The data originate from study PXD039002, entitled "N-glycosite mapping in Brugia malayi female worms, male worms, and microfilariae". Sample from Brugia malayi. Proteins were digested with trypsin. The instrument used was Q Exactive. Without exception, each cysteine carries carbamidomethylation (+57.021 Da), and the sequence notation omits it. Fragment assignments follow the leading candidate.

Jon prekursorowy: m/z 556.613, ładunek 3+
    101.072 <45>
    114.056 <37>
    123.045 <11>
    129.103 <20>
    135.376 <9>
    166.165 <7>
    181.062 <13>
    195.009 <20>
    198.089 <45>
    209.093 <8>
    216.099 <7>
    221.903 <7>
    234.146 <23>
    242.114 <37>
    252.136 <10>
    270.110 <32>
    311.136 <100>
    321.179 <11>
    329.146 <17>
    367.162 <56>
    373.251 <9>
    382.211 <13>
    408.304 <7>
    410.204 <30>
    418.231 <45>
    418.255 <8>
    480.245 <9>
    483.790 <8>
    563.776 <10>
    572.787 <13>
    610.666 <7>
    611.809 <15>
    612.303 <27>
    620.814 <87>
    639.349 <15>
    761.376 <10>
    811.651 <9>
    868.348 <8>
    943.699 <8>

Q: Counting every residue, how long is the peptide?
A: A total of 16 residues.

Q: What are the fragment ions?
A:
y2 234.15
y3 321.18
y4 418.23
y7 761.38
y12(2+) 620.81
b1 114.06
b2 242.11
b3 329.15
y1-H2O 129.10
y11-NH3(2+) 563.78
y12-H2O(2+) 611.81
y12-NH3(2+) 612.30
b3-H2O 311.14
b4-H2O 410.20
int(QS-H2O) 198.09
int(QS) 216.10
int(PPG) 252.14
int(PGD) 270.11
int(PPGD) 367.16
int(PPGDI) 480.25
Imm-Q 101.07

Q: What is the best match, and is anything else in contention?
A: (ac)-AQSVPPGDINTQPSSK - 99%

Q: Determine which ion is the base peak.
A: Peak at m/z 311.136, assigned b3-H2O: the first 3 residues (AQS), charge 1+ after loss of water.

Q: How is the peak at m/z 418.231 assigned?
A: m/z 418.231: y4, the last 4 residues (PSSK), charge 1+.